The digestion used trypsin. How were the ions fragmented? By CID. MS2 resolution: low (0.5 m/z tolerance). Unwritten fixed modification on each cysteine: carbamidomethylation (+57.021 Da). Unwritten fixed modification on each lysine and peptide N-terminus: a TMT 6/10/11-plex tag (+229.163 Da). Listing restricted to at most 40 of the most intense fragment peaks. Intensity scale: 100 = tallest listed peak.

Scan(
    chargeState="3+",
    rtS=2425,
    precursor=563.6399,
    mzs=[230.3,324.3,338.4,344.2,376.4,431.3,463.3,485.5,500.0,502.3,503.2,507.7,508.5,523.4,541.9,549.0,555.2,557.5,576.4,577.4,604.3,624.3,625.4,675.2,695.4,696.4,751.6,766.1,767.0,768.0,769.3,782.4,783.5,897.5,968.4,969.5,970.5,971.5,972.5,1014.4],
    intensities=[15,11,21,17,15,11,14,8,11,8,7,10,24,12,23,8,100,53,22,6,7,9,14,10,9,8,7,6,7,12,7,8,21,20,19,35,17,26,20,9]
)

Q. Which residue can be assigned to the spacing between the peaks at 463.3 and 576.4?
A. Subtraction gives 113.1, which matches the residue mass of leucine or isoleucine (L/I) (113.1).

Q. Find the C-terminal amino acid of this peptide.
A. Lysine, symbol K.

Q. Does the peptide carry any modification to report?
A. No, none to report.

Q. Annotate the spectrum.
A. 338.4 = b3²⁺; 376.4 = y1; 463.3 = y2; 500.0 = b6²⁺; 507.7 = y7²⁺; 557.5 = b7²⁺; 576.4 = y3; 577.4 = y3 13C; 675.2 = b3; 1014.4 = y7

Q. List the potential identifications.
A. RCEPPEDISK (0.95)

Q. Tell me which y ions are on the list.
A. y1, y2, y3 and y7.